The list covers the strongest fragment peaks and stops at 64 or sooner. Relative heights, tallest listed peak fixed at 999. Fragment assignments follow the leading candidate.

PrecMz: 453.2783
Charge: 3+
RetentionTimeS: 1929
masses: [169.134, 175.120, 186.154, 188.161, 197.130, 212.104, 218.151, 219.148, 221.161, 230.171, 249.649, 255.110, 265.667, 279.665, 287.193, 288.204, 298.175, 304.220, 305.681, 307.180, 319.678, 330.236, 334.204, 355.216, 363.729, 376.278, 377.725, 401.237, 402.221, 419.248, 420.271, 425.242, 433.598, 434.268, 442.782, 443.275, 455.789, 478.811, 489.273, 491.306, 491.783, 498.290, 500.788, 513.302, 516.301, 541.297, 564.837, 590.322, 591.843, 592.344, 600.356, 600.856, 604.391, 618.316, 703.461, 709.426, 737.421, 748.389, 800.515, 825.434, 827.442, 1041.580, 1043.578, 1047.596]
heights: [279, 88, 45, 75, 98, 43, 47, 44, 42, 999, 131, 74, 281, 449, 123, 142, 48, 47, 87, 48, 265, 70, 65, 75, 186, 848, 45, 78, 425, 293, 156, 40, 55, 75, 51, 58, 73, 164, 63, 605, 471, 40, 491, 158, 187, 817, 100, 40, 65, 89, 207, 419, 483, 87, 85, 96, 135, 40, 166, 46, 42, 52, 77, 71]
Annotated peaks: y1 376.278 | y2 491.306 | y3 604.391 | y4 703.461 | y5 800.515 | y6++ 478.811 | b1 287.193 | b2 402.221 | b3++ 279.665 | b5++ 377.725 | b6++ 434.268 | b7++ 491.783 | b3-NH3 541.297 | b4-NH3++ 319.678 | b5-NH3 737.421 | internal-PV-CO 169.134 | internal-PV 197.130 | internal-PVLD 425.242 | cleaved tag 230.171
Hits:
- (+229.16)-GDRPVLDK(+229.16), near certain
Modifications: a TMT 6/10/11-plex tag on the N-terminus and a TMT 6/10/11-plex tag on K8; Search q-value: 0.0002; Organism: Drosophila melanogaster; Neutral mass: 1356.813 Da; Order not fixed by the main ion series: none

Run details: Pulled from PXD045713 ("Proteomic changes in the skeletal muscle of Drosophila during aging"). The sample analysed here came from Drosophila melanogaster. Sample details: run type: fraction series; strain: w1118; material: thorax (skeletal muscle), male; mixed conditions: age 1 week and 8 weeks; fraction: 14. The protease here was trypsin. Instrument: Orbitrap Fusion; fragmentation: HCD.